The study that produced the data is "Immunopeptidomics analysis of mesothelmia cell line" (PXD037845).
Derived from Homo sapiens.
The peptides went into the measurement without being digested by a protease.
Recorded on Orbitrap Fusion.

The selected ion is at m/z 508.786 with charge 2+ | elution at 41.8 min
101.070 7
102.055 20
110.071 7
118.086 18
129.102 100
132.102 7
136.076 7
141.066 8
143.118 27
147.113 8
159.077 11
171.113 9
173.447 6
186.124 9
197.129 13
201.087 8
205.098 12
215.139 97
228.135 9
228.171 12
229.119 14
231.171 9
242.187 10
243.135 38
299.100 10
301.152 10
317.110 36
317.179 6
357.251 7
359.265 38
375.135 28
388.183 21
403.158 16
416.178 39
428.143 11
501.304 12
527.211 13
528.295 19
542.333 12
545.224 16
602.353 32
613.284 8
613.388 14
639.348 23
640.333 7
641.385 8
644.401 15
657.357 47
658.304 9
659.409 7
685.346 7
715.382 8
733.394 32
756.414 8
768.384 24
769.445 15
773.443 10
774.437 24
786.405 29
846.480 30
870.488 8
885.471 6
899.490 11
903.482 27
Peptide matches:
- LEDSNVKLV (98%)
Formula: C44H77N11O16; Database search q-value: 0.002; Protein's organism: Homo sapiens; Precursor neutral mass: 1015.557 Da
Identified fragments: immonium E (102.06), y1 (118.09), a2 (215.14), y2 (231.17), b2 (243.14), internal-DSN-H2O (299.10), internal-SNV (301.15), internal-DSN (317.11), y3 (359.27), internal-DSNV (416.18), b6 (658.30), y6 (659.41), b7-H2O (768.38), y7 (774.44), b7 (786.41), y8-H2O (885.47), b8 (899.49), y8 (903.48)